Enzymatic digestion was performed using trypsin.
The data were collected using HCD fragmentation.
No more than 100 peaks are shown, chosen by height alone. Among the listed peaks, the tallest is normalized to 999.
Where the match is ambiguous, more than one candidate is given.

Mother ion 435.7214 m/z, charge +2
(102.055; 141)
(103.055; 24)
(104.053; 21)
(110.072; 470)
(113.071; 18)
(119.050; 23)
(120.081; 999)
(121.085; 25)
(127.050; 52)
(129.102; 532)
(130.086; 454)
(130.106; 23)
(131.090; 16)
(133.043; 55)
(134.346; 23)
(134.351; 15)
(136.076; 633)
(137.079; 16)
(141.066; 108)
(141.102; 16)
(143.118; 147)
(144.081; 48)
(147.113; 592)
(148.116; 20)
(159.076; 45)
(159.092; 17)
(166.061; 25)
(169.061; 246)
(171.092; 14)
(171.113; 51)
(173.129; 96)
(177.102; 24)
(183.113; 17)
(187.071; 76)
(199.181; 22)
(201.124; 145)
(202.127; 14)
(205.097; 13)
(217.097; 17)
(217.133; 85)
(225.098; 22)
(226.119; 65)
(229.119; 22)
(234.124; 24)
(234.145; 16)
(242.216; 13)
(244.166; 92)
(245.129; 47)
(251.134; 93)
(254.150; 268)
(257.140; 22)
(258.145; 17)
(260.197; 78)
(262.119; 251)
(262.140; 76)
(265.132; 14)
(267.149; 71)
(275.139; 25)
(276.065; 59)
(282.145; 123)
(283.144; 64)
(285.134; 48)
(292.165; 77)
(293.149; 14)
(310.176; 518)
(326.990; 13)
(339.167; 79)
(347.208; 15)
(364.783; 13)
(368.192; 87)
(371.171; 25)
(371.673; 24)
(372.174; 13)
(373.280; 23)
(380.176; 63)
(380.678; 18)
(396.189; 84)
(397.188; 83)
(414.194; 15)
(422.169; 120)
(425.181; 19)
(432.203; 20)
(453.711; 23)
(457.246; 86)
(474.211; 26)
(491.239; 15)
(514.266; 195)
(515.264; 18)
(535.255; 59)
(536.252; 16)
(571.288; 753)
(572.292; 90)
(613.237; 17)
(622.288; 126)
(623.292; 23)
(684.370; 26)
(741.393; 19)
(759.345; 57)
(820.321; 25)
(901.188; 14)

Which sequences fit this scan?
1) EGIGGFYK: very strong

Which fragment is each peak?
147.11 → y1
310.18 → y2
457.25 → y3
514.27 → y4
571.29 → y5
684.37 → y6
741.39 → y7
187.07 → b2
414.19 → b5
129.10 → y1-H2O
130.09 → y1-NH3
292.17 → y2-H2O
293.15 → y2-NH3
169.06 → b2-H2O
282.15 → b3-H2O
339.17 → b4-H2O
396.19 → b5-H2O
102.06 → a1
159.08 → a2
143.12 → internal GI-CO
171.11 → internal GI
177.10 → internal GF-CO
205.10 → internal GF
262.12 → internal GGF
425.18 → internal GGFY
120.08 → imm(F)
136.08 → imm(Y)
121.09 → imm(F) 13C
130.11 → y1-H2O 13C
131.09 → y1-NH3 13C
137.08 → imm(Y) 13C
148.12 → y1 13C
572.29 → y5 13C

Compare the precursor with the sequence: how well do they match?
m/z calculated: 435.7214. Resulting error: -0.1 ppm.

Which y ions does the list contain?
y1, y2, y3, y4, y5, y6 and y7.

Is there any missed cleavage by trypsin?
No missed sites.

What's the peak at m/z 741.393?
The signal at m/z 741.393 corresponds to y7, namely the last 7 residues (GIGGFYK), charge 1+.